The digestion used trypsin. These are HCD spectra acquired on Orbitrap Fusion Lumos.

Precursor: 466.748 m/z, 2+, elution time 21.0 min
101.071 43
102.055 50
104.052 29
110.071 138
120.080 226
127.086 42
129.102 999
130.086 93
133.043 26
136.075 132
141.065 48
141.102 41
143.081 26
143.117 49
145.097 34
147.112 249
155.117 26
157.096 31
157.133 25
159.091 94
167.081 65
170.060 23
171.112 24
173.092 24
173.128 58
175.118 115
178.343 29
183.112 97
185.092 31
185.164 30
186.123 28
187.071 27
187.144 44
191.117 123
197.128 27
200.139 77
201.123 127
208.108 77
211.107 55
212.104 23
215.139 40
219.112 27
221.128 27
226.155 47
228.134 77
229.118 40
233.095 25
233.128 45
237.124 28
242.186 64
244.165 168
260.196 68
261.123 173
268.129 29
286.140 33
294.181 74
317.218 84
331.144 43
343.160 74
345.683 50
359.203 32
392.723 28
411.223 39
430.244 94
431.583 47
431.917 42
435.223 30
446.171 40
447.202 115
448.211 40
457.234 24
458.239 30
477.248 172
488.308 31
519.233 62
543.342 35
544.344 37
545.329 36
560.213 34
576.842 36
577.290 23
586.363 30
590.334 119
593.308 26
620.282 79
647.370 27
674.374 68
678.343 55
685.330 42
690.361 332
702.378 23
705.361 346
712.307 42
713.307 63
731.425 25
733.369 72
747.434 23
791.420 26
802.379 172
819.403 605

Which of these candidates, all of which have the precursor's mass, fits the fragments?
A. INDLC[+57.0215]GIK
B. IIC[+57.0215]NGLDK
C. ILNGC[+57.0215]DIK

Candidate A, INDLC[+57.0215]GIK. Matched b and y ions: 9 for A, 2 for B and 4 for C.

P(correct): 0.99
What each peak is: y(1)-H2O = 129.102, y(1)-NH3 = 130.086, imm(C(cam)) = 133.043, y(1) = 147.112, a(2) = 200.139, b(2)-NH3 = 211.107, b(2) = 228.134, y(2)-H2O = 242.186, y(2) = 260.196, y(3) = 317.218, internal LC[+57.0215]G = 331.144, b(3) = 343.160, internal DLC[+57.0215]G = 446.171, y(4) = 477.248, y(5) = 590.334, y(6) = 705.361, y(7)-NH3 = 802.379, y(7) = 819.403